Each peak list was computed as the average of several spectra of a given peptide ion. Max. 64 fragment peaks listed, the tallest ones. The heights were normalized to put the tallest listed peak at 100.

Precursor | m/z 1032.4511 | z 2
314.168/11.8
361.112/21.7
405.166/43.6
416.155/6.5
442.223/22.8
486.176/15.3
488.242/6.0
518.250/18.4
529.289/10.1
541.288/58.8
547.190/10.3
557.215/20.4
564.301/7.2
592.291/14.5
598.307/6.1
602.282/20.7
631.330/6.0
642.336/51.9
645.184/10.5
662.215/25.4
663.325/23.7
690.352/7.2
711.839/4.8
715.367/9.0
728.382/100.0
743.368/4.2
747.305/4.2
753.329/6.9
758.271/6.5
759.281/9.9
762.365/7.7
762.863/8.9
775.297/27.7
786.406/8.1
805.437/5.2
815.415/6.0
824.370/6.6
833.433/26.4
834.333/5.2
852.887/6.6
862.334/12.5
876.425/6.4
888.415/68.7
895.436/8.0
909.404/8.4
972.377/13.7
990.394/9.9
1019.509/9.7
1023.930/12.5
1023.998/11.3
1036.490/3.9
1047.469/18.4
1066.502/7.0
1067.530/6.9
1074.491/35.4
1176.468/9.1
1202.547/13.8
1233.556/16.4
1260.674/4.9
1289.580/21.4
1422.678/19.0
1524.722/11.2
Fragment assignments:
ion	m/z
y3+ +DDR	405.166
y4+ +I	518.250
y5+ +L	631.330
y6+ +P	728.382
y7+ +C(cam)	888.415
y8+ +W	1074.491
y9+ +Q	1202.547
y10+ +S	1289.580
y14++	909.404
b3+ +DMN	361.112
b4+ +W	547.190
b5+ +D	662.215
b6+ +L	775.297
b7+ +S	862.334
b8+ +Q	990.394
b9+ +W	1176.468
b5-NH3+	645.184
b6-NH3+	758.271
b8-H2O+	972.377
a6+	747.305
a7+	834.333
p-NH3++	1023.930
int. NWD	416.155
Best candidate: DMNWDLSQWC(cam)PLIDDR, probability 99%
Modified residues: carbamidomethylation on C10 | Formula: C89H130N24O29S2 | Monoisotopic mass: 2062.8877 Da | Share of listed intensity explained: 49% | Cleavages seen: 12 of 15 | Order not fixed by the main ion series: D1-M2, D14-R16

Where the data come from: The sample was obtained from Zea mays. Fragmentation type: CID.